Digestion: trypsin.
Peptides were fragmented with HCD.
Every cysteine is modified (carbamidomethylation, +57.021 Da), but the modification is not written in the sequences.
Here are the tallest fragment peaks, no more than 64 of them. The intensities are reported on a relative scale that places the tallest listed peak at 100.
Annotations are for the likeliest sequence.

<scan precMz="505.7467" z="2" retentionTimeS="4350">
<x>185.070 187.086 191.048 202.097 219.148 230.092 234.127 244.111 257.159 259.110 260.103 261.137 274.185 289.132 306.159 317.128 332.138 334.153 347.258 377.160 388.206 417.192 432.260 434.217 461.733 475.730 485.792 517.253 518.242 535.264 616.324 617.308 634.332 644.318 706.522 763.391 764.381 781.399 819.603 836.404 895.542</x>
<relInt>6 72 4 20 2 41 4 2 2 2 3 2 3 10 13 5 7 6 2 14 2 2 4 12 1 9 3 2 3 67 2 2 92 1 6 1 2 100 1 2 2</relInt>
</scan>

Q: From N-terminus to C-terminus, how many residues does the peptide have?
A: 7 residues long.

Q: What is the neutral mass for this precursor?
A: 1009.479 Da, the result of (m/z minus 1.00728) times 2.

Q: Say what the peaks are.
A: 274.185 = y2 +VR, 434.217 = y3 +C, 535.264 = y4 +T, 634.332 = y5 +V, 781.399 = y6 +F, 230.092 = b1 +[+43.0058]-W, 377.160 = b2 +F, 257.159 = y2-NH3, 417.192 = y3-NH3, 517.253 = y4-H2O, 518.242 = y4-NH3, 616.324 = y5-H2O, 617.308 = y5-NH3, 763.391 = y6-H2O, 764.381 = y6-NH3, 202.097 = a1, 260.103 = int CV

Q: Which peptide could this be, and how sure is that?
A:
- [+43.0058]-WFVTCVR, probability 99%

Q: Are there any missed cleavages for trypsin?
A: None present.

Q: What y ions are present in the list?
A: y2, y3, y4, y5 and y6.